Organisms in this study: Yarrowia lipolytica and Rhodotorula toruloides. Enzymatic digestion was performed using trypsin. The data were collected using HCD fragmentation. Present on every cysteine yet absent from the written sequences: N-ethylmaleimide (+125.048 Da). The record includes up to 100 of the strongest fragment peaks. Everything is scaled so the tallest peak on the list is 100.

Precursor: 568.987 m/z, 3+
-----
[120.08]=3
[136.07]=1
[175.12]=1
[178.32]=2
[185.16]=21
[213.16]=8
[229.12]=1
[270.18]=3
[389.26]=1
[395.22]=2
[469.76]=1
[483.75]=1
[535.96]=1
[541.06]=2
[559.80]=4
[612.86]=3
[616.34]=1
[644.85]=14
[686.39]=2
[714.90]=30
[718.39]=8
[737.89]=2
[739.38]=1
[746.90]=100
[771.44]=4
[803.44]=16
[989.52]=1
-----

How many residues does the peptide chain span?
15 residues.

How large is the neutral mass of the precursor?
Taking the proton mass 1.00728 off the m/z and then multiplying by 3 gives 1703.939 Da.

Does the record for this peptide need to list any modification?
Reportable modification: yes; oxidation on M13.

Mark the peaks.
* 175.12 = y1
* 395.22 = y6²⁺
* 559.80 = y9²⁺
* 616.34 = y10²⁺
* 644.85 = y11²⁺
* 718.39 = y12²⁺
* 746.90 = y13²⁺
* 803.44 = y14²⁺
* 535.96 = y14³⁺
* 213.16 = b2
* 270.18 = b3
* 612.86 = y11-CH4SO²⁺
* 686.39 = y12-CH4SO²⁺
* 714.90 = y13-CH4SO²⁺
* 737.89 = y13-H2O²⁺
* 771.44 = y14-CH4SO²⁺
* 185.16 = a2
* 120.08 = imm(F)

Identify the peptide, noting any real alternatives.
VLGFGLSLERPTM[Oxidation]IR (99%)